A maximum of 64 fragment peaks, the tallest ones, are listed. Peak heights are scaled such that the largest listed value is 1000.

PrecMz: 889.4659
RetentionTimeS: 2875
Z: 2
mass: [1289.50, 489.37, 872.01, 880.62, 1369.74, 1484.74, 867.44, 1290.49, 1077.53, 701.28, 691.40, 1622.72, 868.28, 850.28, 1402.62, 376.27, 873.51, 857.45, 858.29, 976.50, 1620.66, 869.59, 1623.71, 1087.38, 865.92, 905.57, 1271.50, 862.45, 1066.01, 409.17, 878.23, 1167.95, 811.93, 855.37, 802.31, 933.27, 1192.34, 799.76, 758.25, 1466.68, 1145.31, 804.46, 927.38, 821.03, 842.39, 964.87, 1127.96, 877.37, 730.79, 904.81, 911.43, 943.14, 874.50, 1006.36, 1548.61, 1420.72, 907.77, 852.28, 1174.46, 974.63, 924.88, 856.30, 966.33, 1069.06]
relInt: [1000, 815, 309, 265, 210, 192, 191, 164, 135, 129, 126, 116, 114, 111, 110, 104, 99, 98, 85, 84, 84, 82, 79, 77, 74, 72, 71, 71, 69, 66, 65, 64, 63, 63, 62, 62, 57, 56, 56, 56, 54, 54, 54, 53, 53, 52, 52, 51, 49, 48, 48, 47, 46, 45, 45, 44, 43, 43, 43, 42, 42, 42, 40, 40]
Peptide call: HRDYETATLSDIK[+229.1629]
Match confidence: high
Mods: a TMT 6/10/11-plex tag on K13
Elemental formula: C74[13C]4H125N20[15N]O26
Theoretical neutral mass: 1776.9209 Da
Mass error: -2.1 ppm
Share of listed intensity explained: 59%
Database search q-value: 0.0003
Source protein: Alpha-actinin-4 (ACTN4, O43707)
Position in protein: 438-450
Ion assignments: {"376.27": "y1", "409.17": "b3", "489.37": "y2", "691.40": "y4", "701.28": "b5", "802.31": "b6", "804.46": "y5", "821.03": "y12^2", "855.37": "b7-H2O", "873.51": "b7", "874.50": "b7 13C", "880.62": "prec-H2O^2", "905.57": "y6", "976.50": "y7", "1077.53": "y8", "1087.38": "b9", "1174.46": "b10", "1271.50": "b11-H2O", "1289.50": "b11", "1290.49": "b11 13C", "1369.74": "y10", "1402.62": "b12", "1466.68": "y11-H2O", "1484.74": "y11"}

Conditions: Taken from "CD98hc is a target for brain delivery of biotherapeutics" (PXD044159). Organism of origin: Homo sapiens. The protease used was trypsin. Recorded with CID fragmentation (instrument: Orbitrap Fusion). Expect fragment mass errors of up to 0.5 m/z.